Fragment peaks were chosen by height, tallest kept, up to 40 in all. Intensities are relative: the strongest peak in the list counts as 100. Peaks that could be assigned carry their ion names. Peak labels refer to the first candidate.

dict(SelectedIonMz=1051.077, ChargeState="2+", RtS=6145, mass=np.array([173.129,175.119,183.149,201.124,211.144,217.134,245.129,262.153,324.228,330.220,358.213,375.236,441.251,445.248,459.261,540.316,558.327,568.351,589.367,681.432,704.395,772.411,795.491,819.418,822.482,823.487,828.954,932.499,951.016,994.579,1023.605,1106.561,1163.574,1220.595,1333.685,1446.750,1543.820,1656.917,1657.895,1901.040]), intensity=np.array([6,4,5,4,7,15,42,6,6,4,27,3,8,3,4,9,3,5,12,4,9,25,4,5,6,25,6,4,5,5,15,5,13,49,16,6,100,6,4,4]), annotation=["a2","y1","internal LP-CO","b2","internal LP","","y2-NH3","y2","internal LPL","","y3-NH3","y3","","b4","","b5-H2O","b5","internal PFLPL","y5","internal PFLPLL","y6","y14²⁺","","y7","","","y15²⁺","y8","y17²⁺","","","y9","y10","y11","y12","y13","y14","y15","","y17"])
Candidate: TVPFLPLLGGC(pam)IDDTILSR
P(correct): 90%
Other candidates: -
Modified residues: propionamide on C11
Monoisotopic mass: 2100.1289 Da
Share of listed intensity explained: 81%
Cleavages seen: 15 of 18
From protein: Large ribosomal subunit protein uL10m (MRPL10, Q7Z7H8)
Location: 170-188
Protein's organism: Homo sapiens
Measured neutral mass: 2100.139 Da
Order not shown by the fragments: T1-V2, P3-F4, T15-I16

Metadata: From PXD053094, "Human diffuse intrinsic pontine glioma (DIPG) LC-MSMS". Sample organism: Homo sapiens. Experimental condition: material: anti-Flag immunoprecipitate from whole-cell lysate; extract: Flag affinity pull-down, SDS-PAGE gel bands. Protease for the digest: trypsin. The measurements used Q Exactive HF as the mass spectrometer and HCD for fragmentation.